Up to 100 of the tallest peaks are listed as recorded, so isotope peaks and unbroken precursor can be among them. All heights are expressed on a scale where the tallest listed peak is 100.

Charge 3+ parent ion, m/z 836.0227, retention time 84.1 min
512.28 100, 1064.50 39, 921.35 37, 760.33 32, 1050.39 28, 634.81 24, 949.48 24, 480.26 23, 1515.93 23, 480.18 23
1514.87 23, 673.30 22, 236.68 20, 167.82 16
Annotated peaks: y6+ at 512.28, y7+ at 673.30, y8+ at 760.33, y9+ at 921.35, y10+ at 1050.39, b9+ at 949.48, b10+ at 1064.50
Call: VPAGQSYFVDFGSTEC[Carboxymethyl]SC[Carboxymethyl]PPGGGK
Confidence in the match: 90%
Modifications: carboxymethylation on C16 and carboxymethylation on C18
Molecular formula: C108H156N26O39S2
Monoisotopic mass: 2505.0464 Da
Precursor mass error: -0.1 ppm
Cleavages seen: 7 of 23
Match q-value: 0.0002
Taxon: Homo sapiens
Residues the ladder does not order: V1-V9, F11-T14, P19-K24

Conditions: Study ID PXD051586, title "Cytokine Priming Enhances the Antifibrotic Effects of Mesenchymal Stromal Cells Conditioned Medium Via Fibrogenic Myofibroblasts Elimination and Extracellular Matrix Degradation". The sample was taken from Homo sapiens. Conditioned medium concentrated on 3 kDa filters, protein quantified by Bradford, trypsin digestion; label-free LC-MS/MS on Ultimate 3000 HPLC with Orbitrap Fusion; Mascot search against human SwissProt. Sample conditions: strain: adipose-derived mesenchymal stromal cells; material: conditioned medium; treatment: none (resting); extract: proteins retained on 3 kDa filter. Digestion was done with trypsin. The spectra were recorded on Orbitrap Fusion.